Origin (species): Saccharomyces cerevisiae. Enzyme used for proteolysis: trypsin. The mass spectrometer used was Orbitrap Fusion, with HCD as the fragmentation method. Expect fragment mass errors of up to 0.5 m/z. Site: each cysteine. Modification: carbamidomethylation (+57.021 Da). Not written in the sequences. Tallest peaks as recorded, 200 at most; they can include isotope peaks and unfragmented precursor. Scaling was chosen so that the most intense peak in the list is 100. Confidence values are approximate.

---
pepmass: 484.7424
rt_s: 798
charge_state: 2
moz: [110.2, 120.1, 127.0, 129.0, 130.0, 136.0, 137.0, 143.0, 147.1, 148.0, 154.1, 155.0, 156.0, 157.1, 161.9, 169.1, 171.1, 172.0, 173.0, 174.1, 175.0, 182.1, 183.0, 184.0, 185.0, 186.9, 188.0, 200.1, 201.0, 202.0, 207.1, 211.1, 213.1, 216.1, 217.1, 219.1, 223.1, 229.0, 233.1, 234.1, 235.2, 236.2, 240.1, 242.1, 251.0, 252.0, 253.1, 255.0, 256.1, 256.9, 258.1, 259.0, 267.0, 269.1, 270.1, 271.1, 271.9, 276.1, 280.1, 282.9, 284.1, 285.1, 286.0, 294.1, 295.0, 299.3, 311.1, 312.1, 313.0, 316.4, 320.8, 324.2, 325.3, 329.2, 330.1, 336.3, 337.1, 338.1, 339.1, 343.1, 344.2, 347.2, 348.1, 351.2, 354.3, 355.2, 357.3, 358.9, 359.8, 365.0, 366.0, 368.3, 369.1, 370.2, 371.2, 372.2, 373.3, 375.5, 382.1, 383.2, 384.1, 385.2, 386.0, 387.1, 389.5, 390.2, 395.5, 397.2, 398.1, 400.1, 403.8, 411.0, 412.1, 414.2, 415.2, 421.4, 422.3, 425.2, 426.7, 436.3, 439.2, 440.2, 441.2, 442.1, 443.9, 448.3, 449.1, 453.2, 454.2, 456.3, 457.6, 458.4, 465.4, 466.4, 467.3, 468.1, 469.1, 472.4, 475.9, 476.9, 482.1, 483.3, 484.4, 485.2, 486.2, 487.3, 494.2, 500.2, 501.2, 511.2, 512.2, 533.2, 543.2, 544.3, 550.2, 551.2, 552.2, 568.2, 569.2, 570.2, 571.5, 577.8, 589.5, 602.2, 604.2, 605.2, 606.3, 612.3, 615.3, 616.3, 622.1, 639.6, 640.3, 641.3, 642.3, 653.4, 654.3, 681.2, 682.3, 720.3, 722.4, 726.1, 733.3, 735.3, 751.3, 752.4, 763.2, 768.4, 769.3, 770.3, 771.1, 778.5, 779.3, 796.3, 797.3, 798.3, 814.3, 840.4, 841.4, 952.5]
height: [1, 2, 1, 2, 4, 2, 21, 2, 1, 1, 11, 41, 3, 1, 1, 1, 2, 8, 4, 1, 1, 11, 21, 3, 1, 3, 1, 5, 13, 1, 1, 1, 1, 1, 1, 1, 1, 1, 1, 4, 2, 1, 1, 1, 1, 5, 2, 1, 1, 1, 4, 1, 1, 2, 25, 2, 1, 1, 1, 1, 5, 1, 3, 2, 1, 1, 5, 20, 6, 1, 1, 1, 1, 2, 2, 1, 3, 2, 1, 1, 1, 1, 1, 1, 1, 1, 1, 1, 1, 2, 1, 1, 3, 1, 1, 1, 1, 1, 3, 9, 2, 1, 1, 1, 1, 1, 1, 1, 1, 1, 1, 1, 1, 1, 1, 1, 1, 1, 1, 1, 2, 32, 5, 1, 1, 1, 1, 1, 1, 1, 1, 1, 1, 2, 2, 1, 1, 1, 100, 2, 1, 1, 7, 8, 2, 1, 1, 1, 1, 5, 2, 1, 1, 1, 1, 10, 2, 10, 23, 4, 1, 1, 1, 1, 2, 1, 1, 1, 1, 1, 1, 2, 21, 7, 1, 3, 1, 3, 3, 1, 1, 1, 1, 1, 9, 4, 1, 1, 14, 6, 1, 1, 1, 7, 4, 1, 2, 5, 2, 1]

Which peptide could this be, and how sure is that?
QAEAEGLDK[+8.0142]
Conf.: high, 99%

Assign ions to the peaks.
y1-H2O 137.0
y1 155.0
a2 172.0
b2-H2O 182.1
b2-NH3 183.0
b2 200.1
y2-H2O 252.0
y2 270.1
b3-H2O 311.1
b3-NH3 312.1
b3 329.2
b4-H2O 382.1
y3 383.2
y3 iso1 384.1
y4 440.2
y4 iso1 441.2
p-H2O++ 475.9
b5-H2O 511.2
y5-H2O 551.2
y5-H2O iso1 552.2
b6-H2O 568.2
y5 569.2
y5 iso1 570.2
y6 640.3
y6 iso1 641.3
b7-H2O 681.2
y7-H2O 751.3
y7 769.3
y7 iso1 770.3
b8-H2O 796.3
y8 840.4
y8 iso1 841.4

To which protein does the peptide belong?
3-isopropylmalate dehydratase (LEU1, P07264), residues 399 to 407.

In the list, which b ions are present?
b2 and b3.

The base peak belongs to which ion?
That's p-H2O++ at m/z 475.9, in other words the whole peptide after loss of water.